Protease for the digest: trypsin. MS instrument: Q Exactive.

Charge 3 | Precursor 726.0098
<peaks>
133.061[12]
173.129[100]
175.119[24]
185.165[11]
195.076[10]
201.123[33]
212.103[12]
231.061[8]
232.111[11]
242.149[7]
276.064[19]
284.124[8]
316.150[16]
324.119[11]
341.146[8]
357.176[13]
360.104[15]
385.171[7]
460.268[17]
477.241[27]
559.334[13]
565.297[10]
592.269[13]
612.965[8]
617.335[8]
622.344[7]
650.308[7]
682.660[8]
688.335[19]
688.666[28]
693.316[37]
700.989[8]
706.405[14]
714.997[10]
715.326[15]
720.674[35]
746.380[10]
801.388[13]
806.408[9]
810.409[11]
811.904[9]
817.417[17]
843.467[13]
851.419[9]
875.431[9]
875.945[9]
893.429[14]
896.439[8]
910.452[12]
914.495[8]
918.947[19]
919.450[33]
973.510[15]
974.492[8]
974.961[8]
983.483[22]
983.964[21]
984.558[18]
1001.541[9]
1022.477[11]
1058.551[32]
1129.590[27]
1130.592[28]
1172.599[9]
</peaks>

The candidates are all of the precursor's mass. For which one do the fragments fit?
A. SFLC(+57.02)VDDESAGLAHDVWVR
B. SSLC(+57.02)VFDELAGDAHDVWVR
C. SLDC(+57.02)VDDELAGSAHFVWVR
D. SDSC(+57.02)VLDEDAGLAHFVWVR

It is C, SLDC(+57.02)VDDELAGSAHFVWVR. Matched b and y ions stand at 3 for A, 3 for B, 13 for C and 6 for D.

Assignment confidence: 99%
Identified fragments: 175.12 [y1], 460.27 [y3], 559.33 [y4], 706.41 [y5], 843.47 [y6], 914.50 [y7], 1001.54 [y8], 1058.55 [y9], 1129.59 [y10], 565.30 [y10++], 801.39 [y14++], 201.12 [b2], 316.15 [b3], 173.13 [a2], 242.15 [internal LAG], 360.10 [internal DDE], 1130.59 [y10 isotope]